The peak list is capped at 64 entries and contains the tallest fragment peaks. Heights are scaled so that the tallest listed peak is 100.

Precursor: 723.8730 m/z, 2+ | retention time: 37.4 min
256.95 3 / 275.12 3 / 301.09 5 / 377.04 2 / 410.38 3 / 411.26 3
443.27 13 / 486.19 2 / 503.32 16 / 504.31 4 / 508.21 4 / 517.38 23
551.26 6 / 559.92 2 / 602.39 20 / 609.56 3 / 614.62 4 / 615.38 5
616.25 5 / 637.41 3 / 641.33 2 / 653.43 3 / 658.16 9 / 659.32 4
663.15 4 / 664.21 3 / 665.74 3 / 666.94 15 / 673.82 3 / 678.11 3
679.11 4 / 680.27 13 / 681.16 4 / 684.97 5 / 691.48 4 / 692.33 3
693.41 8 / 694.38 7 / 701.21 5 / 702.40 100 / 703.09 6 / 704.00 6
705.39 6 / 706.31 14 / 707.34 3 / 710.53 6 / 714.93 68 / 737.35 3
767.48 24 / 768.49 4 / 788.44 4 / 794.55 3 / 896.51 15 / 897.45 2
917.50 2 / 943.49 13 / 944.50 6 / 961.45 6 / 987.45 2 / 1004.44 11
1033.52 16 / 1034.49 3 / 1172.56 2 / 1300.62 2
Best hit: [Carbamyl]-AEGIHEGGPLPAGAK (confidence 85%)
Modifications: carbamylation on the N-terminus
Molecular formula: C62H99N19O21
Error: +3.6 ppm
Bond coverage: 11 of 14
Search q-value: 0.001
Protein match: Phospholipid-binding protein (BAE27_00820, A0A1E7YT17)
Fragment annotation: 275.12 y(3), 301.09 b(3), 443.27 y(5), 517.38 y(11)^2+, 551.26 b(5), 602.39 y(13)^2+, 653.43 y(7), 666.94 y(14)^2+, 680.27 b(6), 681.16 b(6) isotope, 693.41 y(8)-NH3, 710.53 y(8), 714.93 parent-H2O^2+, 737.35 b(7), 767.48 y(9), 768.49 y(9) isotope, 896.51 y(10), 897.45 y(10) isotope, 1004.44 b(10), 1033.52 y(11), 1034.49 y(11) isotope, 1172.56 b(12), 1300.62 b(14)

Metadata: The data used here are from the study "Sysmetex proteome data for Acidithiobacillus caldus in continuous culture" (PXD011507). The material is from Acidithiobacillus caldus. Sample details: strain: DSM 8584; genome: GCF_000175575.2; setting: axenic continuous culture, 38 °C; medium: Mackintosh basal salt medium with 5 mM potassium tetrathionate, pH 2.0. Cleavage enzyme: trypsin. Fragmentation was carried out by CID, with LTQ Orbitrap Elite as the instrument. Fragment masses are of low resolution, good to about 0.5 m/z.